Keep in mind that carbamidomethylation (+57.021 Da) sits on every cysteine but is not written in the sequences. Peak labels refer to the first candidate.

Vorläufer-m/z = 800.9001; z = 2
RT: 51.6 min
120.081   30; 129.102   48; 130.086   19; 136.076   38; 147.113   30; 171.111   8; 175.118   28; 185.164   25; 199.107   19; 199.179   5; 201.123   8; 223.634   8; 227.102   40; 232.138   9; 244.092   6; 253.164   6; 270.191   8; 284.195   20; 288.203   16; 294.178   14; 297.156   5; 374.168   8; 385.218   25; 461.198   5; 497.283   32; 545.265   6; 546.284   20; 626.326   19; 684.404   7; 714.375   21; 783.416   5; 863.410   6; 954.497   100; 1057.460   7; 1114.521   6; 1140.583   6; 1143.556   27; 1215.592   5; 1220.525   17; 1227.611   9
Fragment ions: y(1) +R at 175.118, y(2) +G at 232.138, y(5) +SPE at 545.265, y(9) at 954.497, y(11) +SV at 1140.583, y(12) +S at 1227.611, b(2) +PE at 227.102, b(3) +F at 374.168, b(4) +S at 461.198, b(11) at 1143.556, a(2) at 199.107, int. PAQ at 297.156, imm F at 120.081
First choice: PEFSSVPAQISPEGR (secure)
Mods: none
Calculated monoisotopic mass: 1599.7893 Da
Backbone bonds with an ion: 8 of 14
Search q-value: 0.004
Organism: Mus musculus
Observed mass: 1599.786 Da
Cleavage: one end was not made by the enzyme

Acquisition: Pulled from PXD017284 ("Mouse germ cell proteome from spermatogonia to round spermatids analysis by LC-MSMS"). The analysed material came from Mus musculus. Sample details: material: male germ cells; fraction: fraction 2. Protease used: trypsin. These are HCD spectra acquired on Q Exactive HF.